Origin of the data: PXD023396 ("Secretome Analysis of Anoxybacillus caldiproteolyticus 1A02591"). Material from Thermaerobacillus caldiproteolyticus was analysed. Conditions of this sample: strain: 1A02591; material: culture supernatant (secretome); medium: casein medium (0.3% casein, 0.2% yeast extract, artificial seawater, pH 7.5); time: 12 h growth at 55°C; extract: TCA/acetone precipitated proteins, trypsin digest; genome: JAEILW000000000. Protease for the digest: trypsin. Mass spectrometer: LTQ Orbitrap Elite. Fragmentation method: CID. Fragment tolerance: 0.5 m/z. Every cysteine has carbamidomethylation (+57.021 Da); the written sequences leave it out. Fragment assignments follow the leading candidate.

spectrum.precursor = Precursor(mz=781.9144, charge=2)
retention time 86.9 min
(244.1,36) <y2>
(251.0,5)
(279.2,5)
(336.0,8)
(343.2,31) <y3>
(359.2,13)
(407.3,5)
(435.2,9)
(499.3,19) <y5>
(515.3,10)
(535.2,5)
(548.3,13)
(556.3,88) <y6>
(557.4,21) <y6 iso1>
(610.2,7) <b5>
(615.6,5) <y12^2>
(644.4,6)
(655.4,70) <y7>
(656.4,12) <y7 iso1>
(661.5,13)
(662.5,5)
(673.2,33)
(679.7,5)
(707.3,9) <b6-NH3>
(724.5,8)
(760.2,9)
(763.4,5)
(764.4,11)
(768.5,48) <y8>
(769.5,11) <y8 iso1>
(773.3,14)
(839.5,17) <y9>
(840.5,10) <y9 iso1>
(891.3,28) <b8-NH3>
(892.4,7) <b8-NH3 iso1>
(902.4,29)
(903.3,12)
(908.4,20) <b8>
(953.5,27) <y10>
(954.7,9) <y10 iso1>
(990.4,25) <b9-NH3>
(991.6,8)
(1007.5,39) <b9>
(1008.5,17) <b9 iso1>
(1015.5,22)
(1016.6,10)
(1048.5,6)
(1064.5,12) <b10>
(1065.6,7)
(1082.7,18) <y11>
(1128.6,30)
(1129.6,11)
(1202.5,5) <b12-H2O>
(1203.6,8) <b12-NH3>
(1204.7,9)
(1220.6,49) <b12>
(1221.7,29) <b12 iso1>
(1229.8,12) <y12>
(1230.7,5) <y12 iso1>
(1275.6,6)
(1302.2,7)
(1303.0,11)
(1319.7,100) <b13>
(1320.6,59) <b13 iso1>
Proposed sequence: GFEFENAIVGGVVPK - 99%
Modifications: none
Theoretical neutral mass: 1561.8140 Da
Mass error: +0.1 ppm
Explained intensity: 71%
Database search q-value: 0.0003
Protein match: Elongation factor G (fusA, A0A7V9ZAA2)
Position in protein: 520-534
Precursor neutral mass: 1561.814 Da
Order not shown by the fragments: G1-E3, G11-V12, P14-K15